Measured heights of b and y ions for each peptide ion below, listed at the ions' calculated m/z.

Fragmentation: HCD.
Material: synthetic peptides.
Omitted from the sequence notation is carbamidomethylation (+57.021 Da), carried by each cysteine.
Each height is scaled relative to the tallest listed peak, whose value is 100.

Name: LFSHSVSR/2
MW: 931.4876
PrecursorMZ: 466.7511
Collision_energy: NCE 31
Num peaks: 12
175.12 15 y1
261.16 14 b2
262.15 5 y2
293.16 40 y5++
336.67 42 y6++
348.19 1 b3
361.22 9 y3
410.21 33 y7++
448.25 63 y4
585.31 31 y5
672.34 100 y6
819.41 23 y7

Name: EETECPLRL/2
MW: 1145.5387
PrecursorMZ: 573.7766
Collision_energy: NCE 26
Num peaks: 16
132.10 2 y1
259.09 17 b2
288.20 18 y2
329.69 9 y5++
360.14 3 b3
394.21 3 y6++
401.29 3 y3
444.73 12 y7++
489.18 3 b4
498.34 100 y4
508.23 3 b8++
649.21 2 b5
658.37 65 y5
787.41 23 y6
888.46 40 y7
1017.50 1 y8

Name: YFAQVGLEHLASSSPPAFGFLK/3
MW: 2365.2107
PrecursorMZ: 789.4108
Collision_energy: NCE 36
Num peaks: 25
147.11 20 y1
260.20 22 y2
311.14 82 b2
382.18 19 b3
390.23 7 y7++
407.27 10 y3
438.75 14 y8++
464.29 34 y4
510.23 10 b4
609.30 2 b5
611.36 26 y5
682.39 10 y6
729.89 10 y14++
779.45 36 y7
876.50 100 y8
879.46 6 y17++
929.00 8 y18++
963.53 19 y9
1028.55 8 y20++
1045.51 3 b9
1050.56 11 y10
1137.59 24 y11
1208.63 43 y12
1321.72 12 y13
1458.77 11 y14

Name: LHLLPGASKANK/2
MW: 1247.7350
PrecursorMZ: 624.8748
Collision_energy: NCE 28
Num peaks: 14
147.11 4 y1
251.15 64 b2
261.16 2 y2
332.19 2 y3
364.23 76 b3
460.29 1 y4
477.32 37 b4
547.32 2 y5
551.82 2 b11++
568.33 21 y11++
675.38 3 y7
772.43 100 y8
885.52 28 y9
998.60 39 y10

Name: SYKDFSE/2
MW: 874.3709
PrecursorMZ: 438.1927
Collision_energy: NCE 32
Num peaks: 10
148.06 100 y1
235.09 32 y2
251.10 10 b2
313.15 11 y5++
379.20 4 b3
494.22 23 b4
625.28 78 y5
641.29 19 b5
728.33 5 b6
788.35 9 y6

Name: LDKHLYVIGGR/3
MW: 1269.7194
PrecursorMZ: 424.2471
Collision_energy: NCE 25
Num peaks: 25
175.12 4 y1
201.63 10 y4++
229.12 7 b2
232.14 3 y2
247.64 1 b4++
251.16 4 y5++
289.16 74 y3
304.18 6 b5++
332.69 2 y6++
357.21 1 b3
385.71 26 b6++
402.25 100 y4
435.25 25 b7++
457.76 18 y8++
491.79 6 b8++
494.27 13 b4
501.31 60 y5
521.81 13 y9++
579.32 40 y10++
607.36 19 b5
664.38 24 y6
770.42 17 b6
777.46 9 y7
869.49 17 b7
914.52 3 y8

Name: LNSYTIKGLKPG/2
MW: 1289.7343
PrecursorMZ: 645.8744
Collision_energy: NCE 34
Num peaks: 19
173.09 100 y2
228.13 23 b2
301.19 10 y3
315.17 13 b3
471.29 5 y5
488.79 3 y9++
532.31 5 y10++
579.28 3 b5
589.33 6 y11++
599.39 9 y6
692.36 2 b6
712.47 4 y7
813.52 10 y8
877.48 11 b8
976.58 4 y9
990.56 8 b9
1063.61 9 y10
1118.66 6 b10
1177.66 2 y11

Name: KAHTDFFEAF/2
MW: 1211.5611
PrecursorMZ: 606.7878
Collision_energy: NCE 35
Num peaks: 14
166.09 100 y1
200.14 4 b2
237.12 36 y2
337.20 8 b3
350.67 10 b6++
424.21 13 b7++
438.25 2 b4
488.73 12 b8++
524.25 3 b9++
553.27 14 b5
700.34 26 b6
847.41 20 b7
976.45 23 b8
1047.49 9 b9

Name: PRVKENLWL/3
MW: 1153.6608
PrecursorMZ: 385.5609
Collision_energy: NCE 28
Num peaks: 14
132.10 100 y1
241.17 4 b4++
254.16 32 b2
305.69 4 b5++
318.18 8 y2
353.23 14 b3
362.71 22 b6++
401.73 10 y6++
419.25 74 b7++
481.32 16 b4
512.29 30 b8++
610.37 14 b5
724.41 34 b6
837.49 24 b7